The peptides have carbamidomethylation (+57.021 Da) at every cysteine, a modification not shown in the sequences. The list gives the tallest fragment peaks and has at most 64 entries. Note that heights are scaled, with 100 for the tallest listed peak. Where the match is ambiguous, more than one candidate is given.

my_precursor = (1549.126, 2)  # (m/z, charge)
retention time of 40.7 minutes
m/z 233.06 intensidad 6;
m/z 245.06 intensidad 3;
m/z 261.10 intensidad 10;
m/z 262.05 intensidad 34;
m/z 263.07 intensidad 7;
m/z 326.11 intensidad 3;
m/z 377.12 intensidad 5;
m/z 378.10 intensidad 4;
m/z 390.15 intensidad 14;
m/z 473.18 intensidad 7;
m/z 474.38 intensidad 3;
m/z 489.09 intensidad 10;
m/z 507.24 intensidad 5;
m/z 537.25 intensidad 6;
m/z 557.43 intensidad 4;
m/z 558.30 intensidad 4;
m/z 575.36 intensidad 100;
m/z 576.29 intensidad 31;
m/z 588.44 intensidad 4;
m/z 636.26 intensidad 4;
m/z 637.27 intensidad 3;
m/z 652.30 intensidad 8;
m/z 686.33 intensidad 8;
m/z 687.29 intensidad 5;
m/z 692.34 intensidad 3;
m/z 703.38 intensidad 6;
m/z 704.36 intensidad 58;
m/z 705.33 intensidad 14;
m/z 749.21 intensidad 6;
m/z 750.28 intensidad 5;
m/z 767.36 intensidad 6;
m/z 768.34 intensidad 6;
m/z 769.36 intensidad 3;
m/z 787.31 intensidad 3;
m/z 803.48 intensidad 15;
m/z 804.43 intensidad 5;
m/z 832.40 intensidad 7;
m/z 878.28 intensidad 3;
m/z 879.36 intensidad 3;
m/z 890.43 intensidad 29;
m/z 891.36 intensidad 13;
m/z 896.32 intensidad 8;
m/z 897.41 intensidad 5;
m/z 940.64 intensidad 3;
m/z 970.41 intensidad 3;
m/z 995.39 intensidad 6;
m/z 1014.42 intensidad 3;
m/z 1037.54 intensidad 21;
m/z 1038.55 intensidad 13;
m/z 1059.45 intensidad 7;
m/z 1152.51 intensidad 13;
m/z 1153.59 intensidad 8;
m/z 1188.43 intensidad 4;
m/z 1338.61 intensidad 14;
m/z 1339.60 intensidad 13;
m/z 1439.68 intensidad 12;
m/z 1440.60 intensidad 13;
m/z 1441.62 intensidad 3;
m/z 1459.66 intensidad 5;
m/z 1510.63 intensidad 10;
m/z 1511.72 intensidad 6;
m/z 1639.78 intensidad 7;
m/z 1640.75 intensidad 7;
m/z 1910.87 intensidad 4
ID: M(+15.99)LEM(+15.99)DDEYEGNVEATGEDFSVEPTDSR
Assignment confidence: firm
Chemical formula: C126H189N31O56S2
Calculated monoisotopic mass: 3096.2336 Da
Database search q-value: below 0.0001
Precursor neutral mass: 3096.237 Da
Order not shown by the fragments: M1-L2, G10-V12, G16-E17, P23-T24, S26-R27
Fragment matches:
* 575.36 = y5
* 704.36 = y6
* 262.05 = y2
* 576.29 = y5 isotope
* 890.43 = y8
* 1037.54 = y9
* 803.48 = y7
* 390.15 = b3
* 1338.61 = y12
* 705.33 = y6 isotope
* 891.36 = y8 isotope
* 1339.60 = y12 isotope
* 1152.51 = y10
* 1038.55 = y9 isotope
* 1440.60 = b12-H2O
* 1439.68 = y13
* 261.10 = b2
* 1510.63 = y14
* 652.30 = b5
* 896.32 = b7
* 686.33 = y6-H2O
* 1153.59 = y10 isotope
* 1639.78 = y15
* 1059.45 = b8
* 749.21 = b6-H2O
* 233.06 = a2
* 537.25 = b4
* 767.36 = b6
* 1511.72 = y14 isotope
* 377.12 = y3
* 804.43 = y7 isotope
* 897.41 = b7 isotope
* 557.43 = y5-H2O
* 1188.43 = b9
* 878.28 = b7-H2O
* 245.06 = y2-NH3

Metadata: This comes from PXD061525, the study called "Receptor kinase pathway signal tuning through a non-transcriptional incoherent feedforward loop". The biological source of the sample is Arabidopsis thaliana. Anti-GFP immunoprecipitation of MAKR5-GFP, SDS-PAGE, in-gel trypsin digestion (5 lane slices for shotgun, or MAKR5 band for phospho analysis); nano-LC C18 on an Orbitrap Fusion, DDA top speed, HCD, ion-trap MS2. The sample: treatment: CLE45 peptide; material: roots; dose: 20 nM; time: 3 h treatment; extract: anti-GFP immunoprecipitate, gel lane 15-250 kDa. The peptides result from digestion with trypsin. What were the spectra measured on? Orbitrap Fusion. Fragment masses are of low resolution, good to about 0.5 m/z.